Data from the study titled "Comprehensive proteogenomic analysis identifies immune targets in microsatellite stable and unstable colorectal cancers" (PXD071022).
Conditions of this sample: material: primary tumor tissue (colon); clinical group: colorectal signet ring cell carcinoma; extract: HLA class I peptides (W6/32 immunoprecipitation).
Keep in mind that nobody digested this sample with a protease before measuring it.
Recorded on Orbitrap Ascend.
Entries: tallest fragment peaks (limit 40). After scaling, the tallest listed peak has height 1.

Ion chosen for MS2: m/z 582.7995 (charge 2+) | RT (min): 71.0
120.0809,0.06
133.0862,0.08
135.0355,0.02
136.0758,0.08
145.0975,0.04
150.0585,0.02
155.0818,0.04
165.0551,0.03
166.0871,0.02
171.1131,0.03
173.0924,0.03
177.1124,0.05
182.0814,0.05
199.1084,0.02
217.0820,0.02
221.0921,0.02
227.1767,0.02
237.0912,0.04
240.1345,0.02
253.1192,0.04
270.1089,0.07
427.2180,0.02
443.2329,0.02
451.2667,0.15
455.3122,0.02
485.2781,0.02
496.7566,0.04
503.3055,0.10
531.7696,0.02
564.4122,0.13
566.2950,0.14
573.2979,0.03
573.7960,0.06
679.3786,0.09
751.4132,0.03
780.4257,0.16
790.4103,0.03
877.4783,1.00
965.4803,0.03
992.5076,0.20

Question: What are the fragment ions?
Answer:
- 182.0814: y1 +Y
- 451.2667: y3 +LR
- 566.2950: y4 +D
- 679.3786: y5 +I
- 780.4257: y6 +T
- 877.4783: y7 +P
- 992.5076: y8 +D
- 496.7566: y8++
- 173.0924: b2 +AT
- 155.0818: b2-H2O
- 270.1089: b3-H2O
- 145.0975: a2
- 573.7960: prec-H2O++
- 171.1131: internal PT-CO
- 199.1084: internal PT
- 217.0820: internal TD
- 427.2180: internal DPTI
- 136.0758: Y immonium

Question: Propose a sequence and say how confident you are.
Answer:
1. ATDPTIDLRY (prob. 99%)